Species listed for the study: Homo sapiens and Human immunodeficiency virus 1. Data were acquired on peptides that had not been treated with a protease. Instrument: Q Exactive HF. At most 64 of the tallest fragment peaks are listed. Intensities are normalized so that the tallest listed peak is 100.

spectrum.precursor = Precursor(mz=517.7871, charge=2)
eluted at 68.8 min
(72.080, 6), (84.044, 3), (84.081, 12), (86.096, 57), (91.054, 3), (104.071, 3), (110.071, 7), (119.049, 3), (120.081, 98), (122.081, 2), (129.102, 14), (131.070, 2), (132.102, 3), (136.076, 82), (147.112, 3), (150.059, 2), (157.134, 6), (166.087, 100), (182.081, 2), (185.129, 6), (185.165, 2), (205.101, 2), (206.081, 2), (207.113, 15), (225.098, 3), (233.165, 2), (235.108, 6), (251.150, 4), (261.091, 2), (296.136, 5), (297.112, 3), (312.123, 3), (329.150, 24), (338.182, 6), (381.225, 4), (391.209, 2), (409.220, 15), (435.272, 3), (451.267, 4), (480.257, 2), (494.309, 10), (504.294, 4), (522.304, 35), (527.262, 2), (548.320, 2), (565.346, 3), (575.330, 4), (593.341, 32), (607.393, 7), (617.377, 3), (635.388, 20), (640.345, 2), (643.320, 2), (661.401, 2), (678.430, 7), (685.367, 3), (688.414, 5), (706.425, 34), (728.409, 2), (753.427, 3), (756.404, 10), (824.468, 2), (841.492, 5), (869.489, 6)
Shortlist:
  IASHLLAYF	99%
Calculated mass: 1033.5597 Da
Explained intensity: 80%
Cleavages seen: 6 of 8
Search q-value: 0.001
Organism: Homo sapiens
Order taken from the database: I1-A2, S3-H4
Ions assigned:
m/z 166.087: y1+
m/z 329.150: y2+
m/z 185.129: b2+
m/z 409.220: b4+
m/z 522.304: b5+
m/z 635.388: b6+
m/z 706.425: b7+
m/z 869.489: b8+
m/z 391.209: b4-H2O+
m/z 504.294: b5-H2O+
m/z 617.377: b6-H2O+
m/z 688.414: b7-H2O+
m/z 157.134: a2+
m/z 381.225: a4+
m/z 494.309: a5+
m/z 607.393: a6+
m/z 678.430: a7+
m/z 841.492: a8+
m/z 207.113: internal-AY-CO
m/z 225.098: internal-SH
m/z 235.108: internal-AY
m/z 251.150: internal-HL
m/z 296.136: internal-ASH
m/z 338.182: internal-SHL
m/z 435.272: internal-HLLA
m/z 451.267: internal-SHLL
m/z 86.096: imm. L/I
m/z 110.071: imm. H
m/z 120.081: imm. F
m/z 136.076: imm. Y